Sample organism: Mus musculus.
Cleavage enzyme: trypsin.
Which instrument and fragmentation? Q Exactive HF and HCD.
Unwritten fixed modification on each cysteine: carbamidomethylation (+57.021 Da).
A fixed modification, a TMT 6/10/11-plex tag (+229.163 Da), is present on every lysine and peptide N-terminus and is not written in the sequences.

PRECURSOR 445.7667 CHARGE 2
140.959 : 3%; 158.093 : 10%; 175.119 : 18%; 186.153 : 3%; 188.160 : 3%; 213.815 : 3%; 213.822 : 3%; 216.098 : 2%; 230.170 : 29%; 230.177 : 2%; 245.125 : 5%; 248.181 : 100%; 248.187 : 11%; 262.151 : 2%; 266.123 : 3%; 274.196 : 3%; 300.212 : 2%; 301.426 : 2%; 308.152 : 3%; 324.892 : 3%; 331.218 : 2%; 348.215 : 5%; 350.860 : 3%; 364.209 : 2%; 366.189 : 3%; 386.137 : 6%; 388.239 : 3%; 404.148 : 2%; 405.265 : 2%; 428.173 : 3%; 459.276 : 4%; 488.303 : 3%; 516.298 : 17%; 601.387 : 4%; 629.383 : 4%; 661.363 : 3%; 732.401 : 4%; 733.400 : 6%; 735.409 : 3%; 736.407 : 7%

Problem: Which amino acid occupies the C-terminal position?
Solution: Arginine (R)

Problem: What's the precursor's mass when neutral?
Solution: 889.519 Da, the result of (m/z minus 1.00728) times 2.

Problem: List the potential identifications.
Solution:
#1 GTAGLSR: 98%

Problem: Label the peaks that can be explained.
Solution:
ion	m/z
y1	175.119
y2	262.151
b2	388.239
b3	459.276
b4	516.298
b5	629.383
y1-17	158.093
y2-17	245.125
a4	488.303
a5	601.387
tag ion	230.170

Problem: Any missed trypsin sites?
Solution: No, none.

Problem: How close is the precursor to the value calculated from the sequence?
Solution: A theoretical m/z of 445.7665 puts the error at +0.5 ppm.

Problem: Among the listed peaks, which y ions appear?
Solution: y1 and y2.

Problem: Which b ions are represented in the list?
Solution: b2, b3, b4 and b5.